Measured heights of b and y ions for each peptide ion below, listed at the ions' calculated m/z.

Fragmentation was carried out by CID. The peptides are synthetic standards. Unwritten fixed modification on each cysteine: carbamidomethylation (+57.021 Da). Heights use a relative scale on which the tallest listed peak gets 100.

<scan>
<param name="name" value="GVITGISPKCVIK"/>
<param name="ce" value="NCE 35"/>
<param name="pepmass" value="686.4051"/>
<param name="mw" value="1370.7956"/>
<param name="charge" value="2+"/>
<Mz>260.197 270.181 359.265 371.229 372.725 416.241 427.261 428.250 472.784 501.294 507.276 519.296 541.334 551.818 556.810 608.360 613.352 628.366 647.391 657.894 725.419 744.444 831.476 853.514 944.560 1001.581 1013.545 1102.629 1112.613 1215.713 1225.697</Mz>
<i>6 4 3 10 2 3 1 14 2 21 2 10 16 78 4 74 4 10 4 3 1 47 100 2 22 55 4 38 21 3 26</i>
<annotation>"y2" "b3" "y3" "b4" "y6^2+" "y7^2+" "b9^2+" "b5" "y8^2+" "y9^2+" "b10^2+" "y4" "b6" "y10^2+" "b11^2+" "y11^2+" "b12^2+" "b7" "y5" "y12^2+" "b8" "y6" "y7" "b9" "y8" "y9" "b10" "y10" "b11" "y11" "b12"</annotation>
</scan>

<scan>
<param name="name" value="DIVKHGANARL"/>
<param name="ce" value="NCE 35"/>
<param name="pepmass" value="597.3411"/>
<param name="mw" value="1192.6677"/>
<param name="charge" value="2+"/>
<Mz>229.118 288.203 297.174 301.174 328.187 359.240 361.203 369.704 433.751 456.282 473.283 483.286 531.794 539.828 544.320 601.342 650.362 721.399 738.401 835.442 866.495 906.479 965.564 1062.580 1078.648</Mz>
<i>11 1 1 1 7 2 1 24 15 3 4 16 32 31 8 10 2 3 100 2 14 1 3 1 1</i>
<annotation>"b2" "y2" "b5^2+" "y6^2+" "b3" "y3" "b7^2+" "y7^2+" "y8^2+" "b4" "y4" "y9^2+" "b10^2+" "y10^2+" "y5" "y6" "b6" "b7" "y7" "b8" "y8" "b9" "y9" "b10" "y10"</annotation>
</scan>

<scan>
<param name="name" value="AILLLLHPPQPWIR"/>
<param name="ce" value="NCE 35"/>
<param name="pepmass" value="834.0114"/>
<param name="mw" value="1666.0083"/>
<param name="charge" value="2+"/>
<Mz>288.203 298.213 387.765 411.297 436.292 447.253 474.282 484.818 515.783 524.381 571.335 572.325 597.374 628.867 637.465 685.409 690.414 699.394 741.951 774.524 796.446 798.493 871.576 893.499 968.629 1030.558 1096.688 1143.642 1193.740 1256.726 1369.810 1379.820 1482.894 1492.904</Mz>
<i>1 3 1 9 1 2 1 1 2 17 6 3 1 4 12 3 2 10 5 43 7 3 2 100 1 30 4 10 1 3 1 1 1 3</i>
<annotation>"y2" "b3" "b7^2+" "b4" "b8^2+" "y7^2+" "y3" "b9^2+" "y8^2+" "b5" "y4" "y9^2+" "b11^2+" "y10^2+" "b6" "y11^2+" "b12^2+" "y5" "y12^2+" "b7" "y6" "y13^2+" "b8" "y7" "b9" "y8" "b10" "y9" "b11" "y10" "y11" "b12" "y12" "b13"</annotation>
</scan>

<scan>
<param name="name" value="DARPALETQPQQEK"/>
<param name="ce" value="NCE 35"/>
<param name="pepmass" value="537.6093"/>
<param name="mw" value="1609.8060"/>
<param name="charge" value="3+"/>
<Mz>172.090 187.071 256.135 276.155 312.677 315.166 343.172 377.198 379.196 404.214 427.722 429.719 440.225 491.751 494.241 511.262 540.278 550.783 586.301 604.307 624.346 629.325 634.828 668.336 712.878 732.857 748.397 753.389 757.384 854.437 858.432 982.495 987.474 1207.607</Mz>
<i>1 1 1 2 2 19 3 6 3 3 26 15 1 76 3 5 1 1 1 3 9 100 1 4 1 7 1 20 6 2 3 8 1 1</i>
<annotation>"b3^2+" "b2" "b5^2+" "y2" "b6^2+" "y5^2+" "b3" "b7^2+" "y6^2+" "y3" "b8^2+" "y7^2+" "b4" "b9^2+" "y8^2+" "b5" "b10^2+" "y9^2+" "y10^2+" "b11^2+" "b6" "y5" "y11^2+" "b12^2+" "y12^2+" "b13^2+" "y13^2+" "b7" "y6" "b8" "y7" "b9" "y8" "b11"</annotation>
</scan>

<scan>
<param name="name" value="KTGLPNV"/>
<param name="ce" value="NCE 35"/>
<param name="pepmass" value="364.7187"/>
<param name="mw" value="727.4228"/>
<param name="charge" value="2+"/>
<Mz>118.086 230.150 232.129 249.158 287.171 306.179 329.182 400.255 442.266 497.308 499.287 600.335 611.351</Mz>
<i>11 5 5 1 2 16 97 100 3 7 4 1 64</i>
<annotation>"y1" "b2" "y2" "b5^2+" "b3" "b6^2+" "y3" "b4" "y4" "b5" "y5" "y6" "b6"</annotation>
</scan>

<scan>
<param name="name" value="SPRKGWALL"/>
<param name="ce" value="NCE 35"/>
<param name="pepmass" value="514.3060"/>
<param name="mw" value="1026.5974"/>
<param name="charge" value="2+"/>
<Mz>185.092 235.148 245.186 263.658 316.223 341.193 344.213 356.698 392.217 422.264 448.759 469.288 470.790 502.302 526.310 559.324 687.419 712.389 783.426 843.520 896.510 940.573</Mz>
<i>3 1 6 1 1 2 1 8 15 3 100 5 5 1 2 1 3 15 16 1 2 1</i>
<annotation>"b2" "b4^2+" "y2" "b5^2+" "y3" "b3" "y6^2+" "b6^2+" "b7^2+" "y7^2+" "b8^2+" "b4" "y8^2+" "y4" "b5" "y5" "y6" "b6" "b7" "y7" "b8" "y8"</annotation>
</scan>

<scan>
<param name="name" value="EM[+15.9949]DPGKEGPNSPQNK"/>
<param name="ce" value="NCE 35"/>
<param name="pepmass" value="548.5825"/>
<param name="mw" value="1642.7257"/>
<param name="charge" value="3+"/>
<Mz>195.111 243.637 261.156 277.085 287.153 337.644 344.175 389.214 392.112 392.701 402.166 421.212 430.676 486.267 573.299 578.291 579.740 626.818 628.267 674.281 684.331 687.342 692.296 749.317 757.849 784.395 803.324 841.416 860.345 970.459</Mz>
<i>3 3 3 1 1 1 1 1 2 12 1 12 1 22 6 17 2 100 11 1 31 4 1 1 1 3 1 1 1 1</i>
<annotation>"y3^2+" "y4^2+" "y2" "b2" "y5^2+" "b6^2+" "y6^2+" "y3" "b3" "y7^2+" "b7^2+" "y8^2+" "b8^2+" "y4" "y5" "y11^2+" "b11^2+" "y12^2+" "b12^2+" "b6" "y13^2+" "y6" "b13^2+" "b14^2+" "y14^2+" "y7" "b7" "y8" "b8" "y9"</annotation>
</scan>

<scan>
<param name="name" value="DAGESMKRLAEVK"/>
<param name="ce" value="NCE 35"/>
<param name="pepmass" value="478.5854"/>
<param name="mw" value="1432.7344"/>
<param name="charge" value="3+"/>
<Mz>147.113 187.071 188.116 223.634 244.093 246.181 280.176 358.227 360.155 373.135 375.224 438.206 446.261 460.167 487.794 494.748 530.266 531.310 559.345 594.788 595.832 624.342 644.322 659.861 715.446 843.541 875.404 974.582 988.488</Mz>
<i>4 9 1 1 9 23 1 1 1 3 1 2 55 5 2 1 3 100 3 70 34 75 9 9 2 1 1 1 1</i>
<annotation>"y1" "b2" "y3^2+" "y4^2+" "b3" "y2" "y5^2+" "y6^2+" "b7^2+" "b4" "y3" "b8^2+" "y4" "b5" "y8^2+" "b9^2+" "b10^2+" "y9^2+" "y5" "b11^2+" "y10^2+" "y11^2+" "b12^2+" "y12^2+" "y6" "y7" "b8" "y8" "b9"</annotation>
</scan>

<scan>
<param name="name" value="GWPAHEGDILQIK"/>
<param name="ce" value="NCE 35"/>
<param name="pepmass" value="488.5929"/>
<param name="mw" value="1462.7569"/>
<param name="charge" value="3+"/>
<Mz>147.113 244.108 251.173 260.197 275.132 307.715 339.653 341.161 365.229 368.164 388.255 393.740 412.198 425.678 501.340 526.790 538.762 549.257 562.309 602.791 614.424 659.333 678.299 703.875 729.451 735.321 786.472 850.348 915.515 963.432 1052.573 1123.611 1204.575</Mz>
<i>1 100 1 1 1 1 1 1 1 1 1 1 1 1 5 3 1 1 8 5 2 1 1 1 1 1 1 1 1 1 1 1 1</i>
<annotation>"y1" "b2" "y4^2+" "y2" "b5^2+" "y5^2+" "b6^2+" "b3" "y6^2+" "b7^2+" "y3" "y7^2+" "b4" "b8^2+" "y4" "y9^2+" "b10^2+" "b5" "y10^2+" "b11^2+" "y5" "b12^2+" "b6" "y12^2+" "y6" "b7" "y7" "b8" "y8" "b9" "y9" "y10" "b11"</annotation>
</scan>

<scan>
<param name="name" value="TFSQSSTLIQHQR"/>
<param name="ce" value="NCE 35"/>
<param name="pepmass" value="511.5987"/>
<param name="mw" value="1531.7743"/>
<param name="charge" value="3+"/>
<Mz>152.092 175.119 220.622 249.123 284.651 303.178 336.155 341.193 397.735 440.236 448.259 464.214 491.775 535.291 551.246 568.295 599.320 638.278 642.836 679.839 681.379 716.371 739.326 794.463 852.410 895.511 965.494 982.543 1069.575 1093.552 1197.633</Mz>
<i>1 2 2 100 2 7 6 5 3 10 5 3 39 37 3 14 24 3 9 1 15 24 1 1 1 1 1 2 1 1 1</i>
<annotation>"y2^2+" "y1" "y3^2+" "b2" "y4^2+" "y2" "b3" "y5^2+" "y6^2+" "y3" "y7^2+" "b4" "y8^2+" "y9^2+" "b5" "y4" "y10^2+" "b6" "y11^2+" "b12^2+" "y5" "y12^2+" "b7" "y6" "b8" "y7" "b9" "y8" "y9" "b10" "y10"</annotation>
</scan>

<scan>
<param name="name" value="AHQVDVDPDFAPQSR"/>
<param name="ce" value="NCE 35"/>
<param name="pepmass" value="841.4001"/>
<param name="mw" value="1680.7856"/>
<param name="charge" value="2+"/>
<Mz>262.151 337.162 383.180 390.210 436.230 459.227 487.262 489.220 516.741 551.257 558.299 562.754 598.273 623.789 646.799 650.326 673.323 705.368 737.352 754.344 765.353 805.882 820.395 862.405 917.448 977.432 1032.474 1124.501 1131.543 1195.538 1246.570 1292.591 1345.638 1420.649 1473.697 1507.681</Mz>
<i>1 12 1 1 8 1 26 1 2 15 16 1 1 1 1 28 1 19 5 1 63 7 5 1 100 11 32 9 17 18 20 1 17 1 14 1</i>
<annotation>"y2" "b3" "b7^2+" "y3" "b4" "y8^2+" "y4" "b9^2+" "y9^2+" "b5" "y5" "b10^2+" "b11^2+" "y11^2+" "b12^2+" "b6" "y12^2+" "y6" "y13^2+" "b14^2+" "b7" "y14^2+" "y7" "b8" "y8" "b9" "y9" "b10" "y10" "b11" "y11" "b12" "y12" "b13" "y13" "b14"</annotation>
</scan>

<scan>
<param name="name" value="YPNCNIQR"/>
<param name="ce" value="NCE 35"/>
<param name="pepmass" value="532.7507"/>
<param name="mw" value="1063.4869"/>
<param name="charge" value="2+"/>
<Mz>175.119 261.123 303.178 345.671 375.166 402.693 416.262 451.219 530.305 649.240 690.335 762.324 804.378 890.383 901.431</Mz>
<i>4 7 7 1 1 11 4 100 1 1 12 2 32 3 5</i>
<annotation>"y1" "b2" "y2" "y5^2+" "b3" "y6^2+" "y3" "y7^2+" "y4" "b5" "y5" "b6" "y6" "b7" "y7"</annotation>
</scan>

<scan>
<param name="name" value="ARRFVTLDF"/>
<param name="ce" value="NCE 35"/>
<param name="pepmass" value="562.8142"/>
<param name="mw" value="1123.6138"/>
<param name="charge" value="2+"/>
<Mz>166.086 228.146 266.161 281.113 315.695 366.219 384.247 394.197 422.761 449.245 480.275 495.245 527.296 531.315 594.313 630.383 731.431 741.382 844.515 897.483 959.542</Mz>
<i>1 1 1 2 1 1 1 1 3 1 100 1 1 1 1 1 1 1 1 1 1</i>
<annotation>"y1" "b2" "b4^2+" "y2" "b5^2+" "b6^2+" "b3" "y3" "b7^2+" "y7^2+" "b8^2+" "y4" "y8^2+" "b4" "y5" "b5" "b6" "y6" "b7" "y7" "b8"</annotation>
</scan>

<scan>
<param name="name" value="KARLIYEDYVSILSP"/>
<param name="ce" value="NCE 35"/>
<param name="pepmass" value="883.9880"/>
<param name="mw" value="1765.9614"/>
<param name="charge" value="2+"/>
<Mz>316.187 356.240 429.271 469.325 495.274 516.303 576.806 582.409 615.371 626.340 669.856 726.398 745.472 778.435 782.940 819.940 826.456 874.515 893.461 989.541 1022.504 1152.605 1185.567 1251.673 1298.651 1338.705 1411.735 1451.789 1564.873 1567.837 1638.874 1651.905</Mz>
<i>1 1 1 1 1 1 1 2 1 2 2 18 2 4 46 2 100 5 1 4 1 1 1 5 1 1 1 3 2 1 1 1</i>
<annotation>"y3" "b3" "y4" "b4" "b8^2+" "y5" "b9^2+" "b5" "y6" "b10^2+" "b11^2+" "b12^2+" "b6" "y7" "b13^2+" "y14^2+" "b14^2+" "b7" "y8" "b8" "y9" "b9" "y10" "b10" "y11" "b11" "y12" "b12" "b13" "y13" "y14" "b14"</annotation>
</scan>